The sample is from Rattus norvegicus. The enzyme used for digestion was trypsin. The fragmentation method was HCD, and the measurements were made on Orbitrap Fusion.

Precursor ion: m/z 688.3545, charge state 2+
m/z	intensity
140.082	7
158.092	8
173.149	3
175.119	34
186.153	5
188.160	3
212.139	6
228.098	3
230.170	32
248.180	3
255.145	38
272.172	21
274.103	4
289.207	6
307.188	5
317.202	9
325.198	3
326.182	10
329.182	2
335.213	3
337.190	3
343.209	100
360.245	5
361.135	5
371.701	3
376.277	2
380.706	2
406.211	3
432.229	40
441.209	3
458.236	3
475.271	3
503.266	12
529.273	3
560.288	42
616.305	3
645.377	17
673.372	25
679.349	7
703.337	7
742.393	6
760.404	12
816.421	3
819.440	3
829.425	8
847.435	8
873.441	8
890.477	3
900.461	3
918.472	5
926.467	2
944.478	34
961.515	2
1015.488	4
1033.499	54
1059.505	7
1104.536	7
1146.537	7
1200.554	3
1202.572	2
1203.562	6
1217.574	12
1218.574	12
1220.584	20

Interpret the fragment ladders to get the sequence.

Neutral mass 1374.694 Da (precursor m/z 688.3545, 2+).

For the y series, read from the C-terminus and start from water plus a proton (19.018):
y1 175.119: +156.101 = R
y2 272.172: +97.053 = P
y3 343.209: +71.037 = A
y4 458.236: +115.027 = D
y5 529.273: +71.037 = A
y6 616.305: +87.032 = S
y7 703.337: +87.032 = S
y8 816.421: +113.084 = L/I
y9 873.441: +57.020 = G
y10 944.478: +71.037 = A
y11 1059.505: +115.027 = D
From the last y ion to the whole peptide (MH+): 316.20 = S with the terminal +229.16

b ions, from the N-terminus, starting at a proton (1.007):
b1 317.202: +316.195 = S with the terminal +229.16
b2 432.229: +115.027 = D
b3 503.266: +71.037 = A
b4 560.288: +57.022 = G
b5 673.372: +113.084 = L/I
b6 760.404: +87.032 = S
b7 847.435: +87.031 = S
b8 918.472: +71.037 = A
b9 1033.499: +115.027 = D
b10 1104.536: +71.037 = A
Mass difference, last b ion to MH+ minus H2O: 253.16 = a gap that may be P + R (this step gives no order)

Peptide match (tmt)-SDAGISSADAPR; calc. mass 1374.694 Da. The ladders do not distinguish L from I.

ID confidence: high
Fragment annotation: 158.09 = y1-NH3, 175.12 = y1, 230.17 = whole tag, 255.15 = y2-NH3, 272.17 = y2, 274.10 = internal SAD, 289.21 = a1, 317.20 = b1, 325.20 = y3-H2O, 326.18 = y3-NH3, 329.18 = internal AGIS, 343.21 = y3, 361.14 = internal SSAD, 432.23 = b2, 441.21 = y4-NH3, 458.24 = y4, 475.27 = a3, 503.27 = b3, 529.27 = y5, 560.29 = b4, 616.31 = y6, 645.38 = a5, 673.37 = b5, 679.35 = parent-H2O++, 703.34 = y7, 742.39 = b6-H2O, 760.40 = b6, 816.42 = y8, 819.44 = a7, 829.43 = b7-H2O, 847.44 = b7, 873.44 = y9, 890.48 = a8, 900.46 = b8-H2O, 918.47 = b8, 926.47 = y10-H2O, 944.48 = y10, 1015.49 = b9-H2O, 1033.50 = b9, 1059.51 = y11, 1104.54 = b10